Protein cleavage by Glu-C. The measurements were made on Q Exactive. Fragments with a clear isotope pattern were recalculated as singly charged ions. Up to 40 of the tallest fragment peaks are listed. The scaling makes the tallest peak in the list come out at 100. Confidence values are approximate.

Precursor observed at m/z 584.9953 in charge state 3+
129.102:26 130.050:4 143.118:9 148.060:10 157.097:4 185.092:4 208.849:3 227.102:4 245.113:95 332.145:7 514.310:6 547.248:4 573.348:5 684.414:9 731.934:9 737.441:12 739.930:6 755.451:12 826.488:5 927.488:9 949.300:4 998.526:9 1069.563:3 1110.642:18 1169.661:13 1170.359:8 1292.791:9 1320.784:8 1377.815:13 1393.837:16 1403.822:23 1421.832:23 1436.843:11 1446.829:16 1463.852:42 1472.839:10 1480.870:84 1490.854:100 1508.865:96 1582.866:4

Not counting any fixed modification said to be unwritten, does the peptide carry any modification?
No reportable modification.

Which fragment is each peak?
148.060 -> y1, 245.113 -> y2, 332.145 -> y3, 927.488 -> y9, 998.526 -> y10, 1069.563 -> y11, 1582.866 -> y16, 684.414 -> b7, 755.451 -> b8, 826.488 -> b9, 1110.642 -> b12, 1320.784 -> b14, 1421.832 -> b15, 1508.865 -> b16, 130.050 -> y1-H2O, 227.102 -> y2-H2O, 737.441 -> b8-H2O, 1403.822 -> b15-H2O, 1490.854 -> b16-H2O, 143.118 -> a2, 1292.791 -> a14, 1393.837 -> a15, 1480.870 -> a16, 157.097 -> int SP-CO, 185.092 -> int SP

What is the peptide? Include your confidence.
1. AVSRAAKAAGARPLTSPE 99%